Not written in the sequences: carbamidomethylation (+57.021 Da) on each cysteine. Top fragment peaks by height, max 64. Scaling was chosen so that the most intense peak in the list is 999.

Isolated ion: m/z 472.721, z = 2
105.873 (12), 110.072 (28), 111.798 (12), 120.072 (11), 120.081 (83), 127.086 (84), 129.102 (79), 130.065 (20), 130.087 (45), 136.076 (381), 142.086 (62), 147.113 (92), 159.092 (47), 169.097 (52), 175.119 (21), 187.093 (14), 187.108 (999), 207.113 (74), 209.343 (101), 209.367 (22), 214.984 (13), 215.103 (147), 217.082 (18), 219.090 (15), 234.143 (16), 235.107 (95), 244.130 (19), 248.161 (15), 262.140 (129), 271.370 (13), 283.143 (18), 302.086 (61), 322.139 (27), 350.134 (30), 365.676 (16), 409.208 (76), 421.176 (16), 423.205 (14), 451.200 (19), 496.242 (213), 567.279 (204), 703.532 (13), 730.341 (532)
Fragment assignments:
immonium F 120.081
y1-H2O 129.102
y1-NH3 130.087
immonium Y 136.076
y1 147.113
a2 187.108
internal YA-CO 207.113
b2 215.103
internal YA 235.107
y2-H2O 244.130
y2 262.140
internal YAS 322.139
internal SFD 350.134
y6(2+) 365.676
y3 409.208
y4 496.242
y5 567.279
y6 730.341
Peptide: DVYASFDK [very high]
PTMs: none | Molecular formula: C43H61N9O15 | Calculated mass: 943.4287 Da | Bonds covered: 6 of 7 | Neutral mass: 943.427 Da

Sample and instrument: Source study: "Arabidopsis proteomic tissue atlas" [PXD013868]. Material from Arabidopsis thaliana was analysed. Recorded for this sample: strain: Columbia-0; genotype: wild type. For digestion, trypsin was used. Measured on Q Exactive HF (HCD).